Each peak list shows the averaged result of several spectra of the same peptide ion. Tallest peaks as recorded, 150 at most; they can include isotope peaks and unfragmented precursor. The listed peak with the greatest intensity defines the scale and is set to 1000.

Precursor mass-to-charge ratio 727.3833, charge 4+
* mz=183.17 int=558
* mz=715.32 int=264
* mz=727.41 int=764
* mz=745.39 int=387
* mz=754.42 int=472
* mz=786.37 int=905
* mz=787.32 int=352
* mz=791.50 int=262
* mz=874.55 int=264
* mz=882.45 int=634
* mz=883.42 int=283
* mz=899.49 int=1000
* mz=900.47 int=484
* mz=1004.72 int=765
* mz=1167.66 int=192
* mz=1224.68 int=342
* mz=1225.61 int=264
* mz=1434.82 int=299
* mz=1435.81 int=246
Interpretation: VPISM(ox)GNALPLTDM(ox)PLGTAIHNIEITR
Confidence: 90%
Modified residues: oxidation on M5 and oxidation on M14
Calculated monoisotopic mass: 2905.5042 Da
Intensity explained: 71%
Cleavages seen: 9 of 26
Protein: Large ribosomal subunit protein uL2cz/uL2cy (rpl2-A, P17788)
Residues: 120-146
Taxon: Zea mays
Stretches of unproven order: V1-N7, P10-D13, P15-L16, T18-I20, N22-R27
What each peak is: b7 715.32, y6 745.39, b8 786.37, b8 iso1 787.32, y14^2+ 791.50, y7 882.45, y7 iso1 883.42, b9 or y16^2+ 899.49, y18^2+ 1004.72, y10 1167.66, y11 1224.68, y11 iso1 1225.61, y13 1434.82, y13 iso1 1435.81

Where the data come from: Sampled organism(s): Zea mays. For these spectra the fragmentation method was HCD. Fragment masses are of low resolution, good to about 0.5 m/z.